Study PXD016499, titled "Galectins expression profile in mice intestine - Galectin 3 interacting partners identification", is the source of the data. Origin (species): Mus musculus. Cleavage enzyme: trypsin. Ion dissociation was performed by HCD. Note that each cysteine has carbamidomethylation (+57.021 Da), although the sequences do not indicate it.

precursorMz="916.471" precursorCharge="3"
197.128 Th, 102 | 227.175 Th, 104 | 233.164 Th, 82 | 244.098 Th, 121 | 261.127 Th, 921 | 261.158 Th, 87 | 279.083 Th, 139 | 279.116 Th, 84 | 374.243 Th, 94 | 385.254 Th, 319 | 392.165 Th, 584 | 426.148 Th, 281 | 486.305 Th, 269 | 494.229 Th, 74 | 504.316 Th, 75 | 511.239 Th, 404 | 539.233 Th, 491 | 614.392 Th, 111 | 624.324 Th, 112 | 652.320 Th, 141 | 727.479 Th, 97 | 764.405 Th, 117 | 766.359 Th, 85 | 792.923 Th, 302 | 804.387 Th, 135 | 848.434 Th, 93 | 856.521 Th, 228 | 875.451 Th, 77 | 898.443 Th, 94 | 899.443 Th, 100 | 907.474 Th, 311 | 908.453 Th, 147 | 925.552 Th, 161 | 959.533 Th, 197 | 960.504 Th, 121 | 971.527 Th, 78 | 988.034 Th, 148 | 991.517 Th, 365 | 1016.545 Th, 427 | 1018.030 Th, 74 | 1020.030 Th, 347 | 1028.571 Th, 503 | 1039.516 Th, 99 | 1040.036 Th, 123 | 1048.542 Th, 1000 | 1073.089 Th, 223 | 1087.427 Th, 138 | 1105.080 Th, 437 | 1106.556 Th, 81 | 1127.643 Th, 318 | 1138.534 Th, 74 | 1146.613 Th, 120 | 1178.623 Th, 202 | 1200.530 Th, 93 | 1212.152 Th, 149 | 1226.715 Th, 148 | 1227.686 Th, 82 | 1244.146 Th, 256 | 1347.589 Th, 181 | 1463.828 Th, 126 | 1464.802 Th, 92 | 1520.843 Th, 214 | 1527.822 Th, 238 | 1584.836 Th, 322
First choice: IM[Oxidation]MFIGGPATQGPGM[Oxidation]VVGDELKTPIR - 99%
Modified residues: oxidation on M2 and oxidation on M15 | Formula: C120H199N31O36S3 | Calculated mass: 2746.3856 Da | Source protein: Protein transport protein Sec23A (Sec23a, Q01405) | Position in protein: 286-311 | Order not fixed by the main ion series: I1-M2, P8-A9, T10-Q11, P13-M15, G18-D19, P24-R26
Labelled peaks:
385.254  y3
486.305  y4
614.392  y5
727.479  y6
856.521  y7
1028.571  y9
1127.643  y10
1226.715  y11
1527.822  y14
764.405  y14++
1584.836  y15
792.923  y15++
907.474  y17++
991.517  y19++
1020.030  y20++
1048.542  y21++
1105.080  y22++
1178.623  y23++
1244.146  y24++
261.127  b2
392.165  b3
539.233  b4
652.320  b5
766.359  b7
1520.843  y15-CH4SO
848.434  y16-NH3++
988.034  y20-CH4SO++
1016.545  y21-CH4SO++
1040.036  y21-NH3++
1073.089  y22-CH4SO++
1146.613  y23-CH4SO++
197.128  b2-CH4SO
511.239  a4
624.324  a5
233.164  int FI-CO
261.158  int FI
279.083  int M[Oxidation]M
279.116  int MF
426.148  int M[Oxidation]MF